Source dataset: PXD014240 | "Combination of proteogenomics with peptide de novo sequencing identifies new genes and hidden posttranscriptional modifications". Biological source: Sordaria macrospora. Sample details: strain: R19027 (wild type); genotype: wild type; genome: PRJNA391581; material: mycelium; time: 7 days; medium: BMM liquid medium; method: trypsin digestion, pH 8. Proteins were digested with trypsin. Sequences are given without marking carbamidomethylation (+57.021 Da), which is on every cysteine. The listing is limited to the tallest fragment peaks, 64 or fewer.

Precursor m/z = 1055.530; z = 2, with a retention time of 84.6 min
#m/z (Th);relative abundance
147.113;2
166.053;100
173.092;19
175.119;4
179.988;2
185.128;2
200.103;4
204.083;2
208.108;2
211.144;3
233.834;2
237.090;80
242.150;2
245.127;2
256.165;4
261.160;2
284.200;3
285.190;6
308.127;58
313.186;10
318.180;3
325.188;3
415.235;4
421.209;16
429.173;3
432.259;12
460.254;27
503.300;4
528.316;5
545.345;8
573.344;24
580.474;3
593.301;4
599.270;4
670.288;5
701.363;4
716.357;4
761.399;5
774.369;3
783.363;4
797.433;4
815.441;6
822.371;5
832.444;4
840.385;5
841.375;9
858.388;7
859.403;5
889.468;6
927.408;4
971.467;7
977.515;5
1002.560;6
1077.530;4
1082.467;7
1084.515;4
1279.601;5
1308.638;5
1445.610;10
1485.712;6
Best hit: AAGLFISTAGLGGGQESTAIAAM(ox)
Match confidence: almost certain
Modifications: oxidation on M23 | Bond coverage: 12 of 22 | Protein match: Flavodoxin-like domain-containing protein (SMACR_00501, A0A8S8ZX84) | Organism: Sordaria macrospora | Order taken from the database: A1-G3, S7-A9, G12-S17, T18-A19
Marked peaks: 166.053 is y1; 237.090 is y2; 308.127 is y3; 421.209 is y4; 593.301 is y6; 200.103 is b3; 313.186 is b4; 460.254 is b5; 573.344 is b6; 832.444 is b9; 889.468 is b10; 1002.560 is b11; 173.092 is y2-64; 285.190 is a4; 432.259 is a5; 545.345 is a6; 185.128 is int AI; 242.150 is int AGL; 256.165 is int AIA; 261.160 is int LF; 318.180 is int GLF